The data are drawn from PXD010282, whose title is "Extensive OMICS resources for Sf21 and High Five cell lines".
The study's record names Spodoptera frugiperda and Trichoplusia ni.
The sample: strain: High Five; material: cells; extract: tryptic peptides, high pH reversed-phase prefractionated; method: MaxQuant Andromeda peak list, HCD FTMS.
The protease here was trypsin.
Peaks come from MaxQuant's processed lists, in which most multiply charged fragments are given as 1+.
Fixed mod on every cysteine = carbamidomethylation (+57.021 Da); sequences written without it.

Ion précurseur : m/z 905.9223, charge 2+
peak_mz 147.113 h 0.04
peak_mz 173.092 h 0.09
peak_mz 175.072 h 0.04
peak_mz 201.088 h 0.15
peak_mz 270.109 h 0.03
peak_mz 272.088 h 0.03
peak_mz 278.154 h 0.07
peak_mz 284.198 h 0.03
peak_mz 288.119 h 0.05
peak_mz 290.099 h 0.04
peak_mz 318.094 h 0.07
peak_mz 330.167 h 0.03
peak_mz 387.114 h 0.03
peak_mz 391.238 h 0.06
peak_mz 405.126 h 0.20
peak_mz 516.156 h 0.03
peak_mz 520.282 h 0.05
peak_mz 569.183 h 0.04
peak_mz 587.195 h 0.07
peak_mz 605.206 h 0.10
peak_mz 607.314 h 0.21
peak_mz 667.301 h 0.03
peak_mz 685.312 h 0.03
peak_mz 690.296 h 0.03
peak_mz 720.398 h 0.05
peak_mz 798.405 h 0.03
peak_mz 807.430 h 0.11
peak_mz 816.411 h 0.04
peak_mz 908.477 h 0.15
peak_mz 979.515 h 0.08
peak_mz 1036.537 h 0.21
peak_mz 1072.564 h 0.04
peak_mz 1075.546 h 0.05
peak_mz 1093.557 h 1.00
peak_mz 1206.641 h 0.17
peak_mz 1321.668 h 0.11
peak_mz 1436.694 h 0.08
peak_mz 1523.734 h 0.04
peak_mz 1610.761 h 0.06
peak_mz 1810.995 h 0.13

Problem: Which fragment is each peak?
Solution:
mz,ion
147.113,y1 +K
278.154,y2 +M
391.238,y3 +L
520.282,y4 +E
607.314,y5 +S
720.398,y6 +I
807.430,y7 +S
908.477,y8 +T
979.515,y9 +A
1036.537,y10 +G
1093.557,y11 +G
1206.641,y12 +I
1321.668,y13 +D
1436.694,y14 +D
1523.734,y15 +S
1610.761,y16 +S
201.088,b2 +AE
288.119,b3 +S
605.206,b6 +SDD
1075.546,y11-H2O
270.109,b3-H2O
587.195,b6-H2O
173.092,a2
175.072,SS internal
272.088,SSD-H2O internal
290.099,SSD internal
318.094,SDD internal
330.167,ISE internal
405.126,SSDD internal

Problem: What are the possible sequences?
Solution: AESSDDIGGATSISELMK, 99%

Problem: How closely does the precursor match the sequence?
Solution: Error in ppm: -0.1 (calculated m/z 905.9224).

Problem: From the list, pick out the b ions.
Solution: b2, b3 and b6.

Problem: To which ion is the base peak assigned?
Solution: Ion: y11. m/z: 1093.557. Corresponds to the last 11 residues (GGATSISELMK), charge 1+.